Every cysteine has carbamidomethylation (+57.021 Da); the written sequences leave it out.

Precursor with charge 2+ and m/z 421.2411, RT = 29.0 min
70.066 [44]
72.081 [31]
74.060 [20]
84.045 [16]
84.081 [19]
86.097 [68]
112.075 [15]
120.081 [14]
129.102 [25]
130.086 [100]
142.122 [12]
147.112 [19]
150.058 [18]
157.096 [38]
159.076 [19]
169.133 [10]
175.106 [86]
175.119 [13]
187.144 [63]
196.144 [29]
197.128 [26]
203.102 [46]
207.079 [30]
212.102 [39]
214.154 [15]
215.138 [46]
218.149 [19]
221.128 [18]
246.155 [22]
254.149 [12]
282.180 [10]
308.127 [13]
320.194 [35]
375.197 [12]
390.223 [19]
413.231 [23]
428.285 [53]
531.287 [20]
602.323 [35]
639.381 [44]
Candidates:
1. TTPNPIAK - 99%
Elemental formula: C37H64N10O12
Calculated mass: 840.4705 Da
Error: -3.4 ppm
Explained intensity: 52%
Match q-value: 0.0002
Order not shown by the fragments: P3-N4, P5-I6
What each peak is:
70.066 [44] <immonium P>
72.081 [31] <n/a>
74.060 [20] <a1>
84.045 [16] <n/a>
84.081 [19] <immonium K-NH3>
86.097 [68] <immonium L/I>
112.075 [15] <n/a>
120.081 [14] <n/a>
129.102 [25] <y1-H2O>
130.086 [100] <y1-NH3>
142.122 [12] <n/a>
147.112 [19] <y1>
150.058 [18] <n/a>
157.096 [38] <n/a>
159.076 [19] <n/a>
169.133 [10] <n/a>
175.106 [86] <a2>
175.119 [13] <n/a>
187.144 [63] <n/a>
196.144 [29] <n/a>
197.128 [26] <n/a>
203.102 [46] <b2>
207.079 [30] <n/a>
212.102 [39] <internal PN>
214.154 [15] <n/a>
215.138 [46] <n/a>
218.149 [19] <y2>
221.128 [18] <n/a>
246.155 [22] <n/a>
254.149 [12] <n/a>
282.180 [10] <internal PIA>
308.127 [13] <n/a>
320.194 [35] <y6++>
375.197 [12] <n/a>
390.223 [19] <n/a>
413.231 [23] <n/a>
428.285 [53] <y4>
531.287 [20] <n/a>
602.323 [35] <n/a>
639.381 [44] <y6>

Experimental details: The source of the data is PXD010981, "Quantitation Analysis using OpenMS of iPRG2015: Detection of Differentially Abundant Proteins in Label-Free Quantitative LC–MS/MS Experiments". Sample species: Saccharomyces cerevisiae. Experimental condition: strain: S288c (ATCC 204508); material: tryptic digest of whole cells with spiked-in protein digests; spike-in mixture: sample 1. The digestion used trypsin. MS/MS on Q Exactive, fragmentation by HCD.